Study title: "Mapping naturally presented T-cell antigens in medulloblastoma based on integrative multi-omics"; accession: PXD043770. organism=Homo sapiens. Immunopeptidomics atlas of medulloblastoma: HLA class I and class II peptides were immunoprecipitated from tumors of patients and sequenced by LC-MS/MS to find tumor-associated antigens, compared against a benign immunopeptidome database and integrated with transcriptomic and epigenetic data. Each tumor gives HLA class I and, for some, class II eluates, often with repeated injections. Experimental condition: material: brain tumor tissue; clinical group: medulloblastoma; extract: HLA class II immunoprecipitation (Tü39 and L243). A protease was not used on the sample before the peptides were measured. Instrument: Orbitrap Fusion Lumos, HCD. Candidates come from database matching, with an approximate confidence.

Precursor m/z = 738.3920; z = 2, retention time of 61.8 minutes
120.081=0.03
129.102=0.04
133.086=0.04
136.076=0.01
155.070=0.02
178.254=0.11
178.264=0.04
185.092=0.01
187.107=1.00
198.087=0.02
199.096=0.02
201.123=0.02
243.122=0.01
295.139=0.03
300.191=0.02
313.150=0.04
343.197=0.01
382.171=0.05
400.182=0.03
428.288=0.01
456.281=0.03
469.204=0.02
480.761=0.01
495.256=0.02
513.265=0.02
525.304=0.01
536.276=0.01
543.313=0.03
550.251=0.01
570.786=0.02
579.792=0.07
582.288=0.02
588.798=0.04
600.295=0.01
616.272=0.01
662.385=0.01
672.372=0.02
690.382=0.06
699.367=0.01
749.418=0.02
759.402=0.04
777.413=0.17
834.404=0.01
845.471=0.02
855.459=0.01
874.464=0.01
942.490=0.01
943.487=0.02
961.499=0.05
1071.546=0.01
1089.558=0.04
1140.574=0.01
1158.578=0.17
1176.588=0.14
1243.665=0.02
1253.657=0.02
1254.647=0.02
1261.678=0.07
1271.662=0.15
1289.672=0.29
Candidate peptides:
1. KVDLSFSPSQSLPA (confidence 0.99)
Formula: C66H106N16O22
Calculated mass: 1474.7668 Da
Intensity explained: 81%
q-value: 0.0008
Source protein: Alpha-2-macroglobulin (A2M, P01023)
Position in protein: 567-580
Fragment ions: [(120.081, "immonium F"), (185.092, "internal SP"), (187.107, "y2"), (201.123, "internal LS"), (295.139, "internal PSQ-H2O"), (300.191, "y3"), (313.150, "internal PSQ"), (343.197, "b3"), (400.182, "internal SPSQ"), (428.288, "a4"), (456.281, "b4"), (513.265, "internal PSQSL"), (525.304, "b5-H2O"), (536.276, "b10-H2O++"), (543.313, "b5"), (579.792, "b11-H2O++"), (588.798, "b11++"), (662.385, "a6"), (672.372, "b6-H2O"), (690.382, "b6"), (699.367, "y7"), (749.418, "a7"), (759.402, "b7-H2O"), (777.413, "b7"), (874.464, "b8"), (943.487, "b9-H2O"), (961.499, "b9"), (1071.546, "b10-H2O"), (1089.558, "b10"), (1158.578, "b11-H2O"), (1176.588, "b11"), (1261.678, "a12"), (1271.662, "b12-H2O"), (1289.672, "b12")]